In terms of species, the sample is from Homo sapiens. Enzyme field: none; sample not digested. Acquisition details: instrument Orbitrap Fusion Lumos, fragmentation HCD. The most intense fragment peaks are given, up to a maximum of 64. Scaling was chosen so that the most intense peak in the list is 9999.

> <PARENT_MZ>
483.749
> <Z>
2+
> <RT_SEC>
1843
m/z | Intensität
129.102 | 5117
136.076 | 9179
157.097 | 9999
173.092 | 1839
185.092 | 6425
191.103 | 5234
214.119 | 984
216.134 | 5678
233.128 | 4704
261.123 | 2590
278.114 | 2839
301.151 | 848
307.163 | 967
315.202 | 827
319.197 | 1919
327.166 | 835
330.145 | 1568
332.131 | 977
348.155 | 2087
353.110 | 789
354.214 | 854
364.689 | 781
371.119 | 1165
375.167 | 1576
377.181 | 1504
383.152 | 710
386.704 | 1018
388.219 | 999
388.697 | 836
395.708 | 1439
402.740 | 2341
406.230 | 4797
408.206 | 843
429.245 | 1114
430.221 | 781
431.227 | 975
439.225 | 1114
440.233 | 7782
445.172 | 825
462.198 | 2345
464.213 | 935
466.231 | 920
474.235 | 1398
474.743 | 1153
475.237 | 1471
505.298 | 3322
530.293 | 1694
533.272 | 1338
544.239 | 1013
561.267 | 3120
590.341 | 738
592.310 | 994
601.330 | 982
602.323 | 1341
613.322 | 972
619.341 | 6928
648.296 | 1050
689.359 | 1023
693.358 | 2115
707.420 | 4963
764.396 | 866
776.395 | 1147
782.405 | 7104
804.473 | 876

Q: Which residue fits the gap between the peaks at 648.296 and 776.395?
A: The spacing comes out at 128.099. That corresponds to lysine (K), residue mass 128.095.

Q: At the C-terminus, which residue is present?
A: A, alanine.

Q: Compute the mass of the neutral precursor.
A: Evaluating 2 × (m/z − 1.00728) gives 965.483 Da.

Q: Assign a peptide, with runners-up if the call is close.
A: SPYNVSKTA
Estimated confidence: 99%
Could also be: -

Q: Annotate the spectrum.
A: 136.076 immonium Y, 157.097 a2, 173.092 y2-18, 185.092 b2, 191.103 y2, 214.119 NV internal, 216.134 SK internal, 233.128 PY-28 internal, 261.123 PY internal, 278.114 YN internal, 301.151 NVS internal, 315.202 VSK internal, 319.197 y3, 330.145 b3-18, 348.155 b3, 375.167 PYN internal, 377.181 YNV internal, 388.219 y4-18, 388.697 b7(2+), 406.230 y4, 429.245 NVSK internal, 430.221 b8-18(2+), 431.227 y8-18(2+), 439.225 b8(2+), 440.233 y8(2+), 445.172 b4-17, 462.198 b4, 464.213 YNVS internal, 474.235 PYNV internal, 474.743 p-18(2+), 475.237 p-17(2+), 505.298 y5, 533.272 a5, 544.239 b5-17, 561.267 b5, 601.330 y6-18, 619.341 y6, 648.296 b6, 689.359 PYNVSK internal, 764.396 y7-18, 776.395 b7, 782.405 y7

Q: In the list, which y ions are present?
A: y2, y3, y4, y5, y6, y7 and y8.

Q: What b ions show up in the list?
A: b2, b3, b4, b5, b6, b7 and b8.